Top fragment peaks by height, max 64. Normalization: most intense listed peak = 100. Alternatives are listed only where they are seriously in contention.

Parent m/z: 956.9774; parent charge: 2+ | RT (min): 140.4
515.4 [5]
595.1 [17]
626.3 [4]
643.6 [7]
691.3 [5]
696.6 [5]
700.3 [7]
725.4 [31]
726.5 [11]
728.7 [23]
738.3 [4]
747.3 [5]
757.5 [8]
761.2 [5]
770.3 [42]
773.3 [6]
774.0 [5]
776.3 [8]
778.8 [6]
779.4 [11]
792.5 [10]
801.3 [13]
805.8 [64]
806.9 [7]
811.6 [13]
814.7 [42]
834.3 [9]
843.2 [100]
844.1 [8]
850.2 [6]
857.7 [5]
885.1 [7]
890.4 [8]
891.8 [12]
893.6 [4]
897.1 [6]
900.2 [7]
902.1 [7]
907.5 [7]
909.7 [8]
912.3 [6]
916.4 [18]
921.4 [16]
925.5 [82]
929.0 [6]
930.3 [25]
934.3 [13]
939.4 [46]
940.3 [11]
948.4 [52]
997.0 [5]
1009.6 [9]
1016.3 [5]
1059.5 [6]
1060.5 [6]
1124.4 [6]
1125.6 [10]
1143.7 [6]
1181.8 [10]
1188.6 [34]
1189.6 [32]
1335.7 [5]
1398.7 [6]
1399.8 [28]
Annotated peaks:
y6	515.4
y8 +PL	725.4
b5	801.3
b6 +E	930.3
b7 +E	1059.5
b8 +E	1188.6
b10 +PL	1398.7
b13(2+) +GTA	814.7
b14(2+) +G	843.2
b6-18	912.3
a5	773.3
y8 M+1	726.5
b8 M+1	1189.6
Peptide: [TMT6plex]-ISM[Oxidation]SHEEEPLGTAGPL
Confidence: very high
Molecular formula: C79[13C]4H134N19[15N]O29S; Calculated monoisotopic mass: 1911.9451 Da; Error: -2.5 ppm; Intensity explained: 32%; Bond coverage: 7 of 15; Source protein: Mannose-1-phosphate guanylyltransferase catalytic subunit beta (Gmppb, A6I329); Organism: Rattus norvegicus; Measured neutral mass: 1911.940 Da; Residues whose order the peaks leave open: I1-H5, P9-L10, G11-A13, P15-L16

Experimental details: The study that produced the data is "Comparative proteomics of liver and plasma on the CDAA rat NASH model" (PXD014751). Derived from Rattus norvegicus. Sample details: strain: Han Wistar (RjHan:WI); time: 12 weeks on diet; diet: CDAA and CSAA animals mixed in one TMT plex. Protease used: trypsin. Fragment spectra were generated by CID and measured on Orbitrap Fusion Lumos. Fragment masses are of low resolution, good to about 0.5 m/z.